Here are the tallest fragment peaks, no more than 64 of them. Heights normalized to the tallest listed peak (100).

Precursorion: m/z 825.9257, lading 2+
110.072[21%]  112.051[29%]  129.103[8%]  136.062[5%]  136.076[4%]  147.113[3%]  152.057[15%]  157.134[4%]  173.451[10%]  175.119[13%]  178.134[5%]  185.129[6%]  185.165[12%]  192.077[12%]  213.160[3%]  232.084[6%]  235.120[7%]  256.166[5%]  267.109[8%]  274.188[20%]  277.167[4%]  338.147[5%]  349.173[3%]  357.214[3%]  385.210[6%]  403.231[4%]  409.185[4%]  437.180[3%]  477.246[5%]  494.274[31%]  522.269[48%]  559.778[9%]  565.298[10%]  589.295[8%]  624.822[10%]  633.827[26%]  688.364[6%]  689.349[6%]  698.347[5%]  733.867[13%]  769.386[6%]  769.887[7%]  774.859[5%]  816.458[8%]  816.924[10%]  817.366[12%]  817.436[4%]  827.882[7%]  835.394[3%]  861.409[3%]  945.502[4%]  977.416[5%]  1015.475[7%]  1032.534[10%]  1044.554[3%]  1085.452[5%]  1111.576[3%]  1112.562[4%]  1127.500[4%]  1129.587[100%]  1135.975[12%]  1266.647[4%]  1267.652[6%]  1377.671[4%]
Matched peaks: 175.119 = y1 | 274.188 = y2 | 403.231 = y3 | 589.295 = y5 | 688.364 = y6 | 816.458 = y7 | 945.502 = y8 | 1032.534 = y9 | 1129.587 = y10 | 565.298 = y10^2 | 1266.647 = y11 | 633.827 = y11^2 | 698.347 = y12^2 | 733.867 = y13^2 | 769.386 = y14^2 | 185.129 = b2 | 256.166 = b3 | 385.210 = b4 | 522.269 = b5 | 835.394 = b8 | 624.822 = b12^2 | 1377.671 = b13 | 1111.576 = y10-H2O | 1112.562 = y10-NH3 | 1044.554 = b10-H2O | 157.134 = a2 | 357.214 = a4 | 494.274 = a5 | 816.924 = parent-H2O^2 | 235.120 = internal HP | 267.109 = internal EH | 338.147 = internal AEH | 409.185 = internal AAEH | 110.072 = Imm-H | 769.887 = y14^2 iso1 | 1267.652 = y11 iso1
Interpretation: LAAEHPSEKVGEEVR [0.99]
Theoretical neutral mass: 1649.8373 Da
Error: -0.3 ppm
Intensity explained: 68%
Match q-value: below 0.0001
Measured neutral mass: 1649.837 Da
Stretches of unproven order: G11-E12

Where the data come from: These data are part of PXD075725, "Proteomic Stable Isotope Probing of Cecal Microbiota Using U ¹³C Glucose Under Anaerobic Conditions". Recorded for this sample: organism: mouse cecal microbiota; treatment: 100% U-13C glucose labelling; medium: deoxygenated M9 medium with 0.3 g/L sodium thioglycolate; setting: anaerobic incubation. Proteolysis was carried out with trypsin. For these measurements the instrument was Orbitrap Fusion Lumos and fragmentation was done by HCD.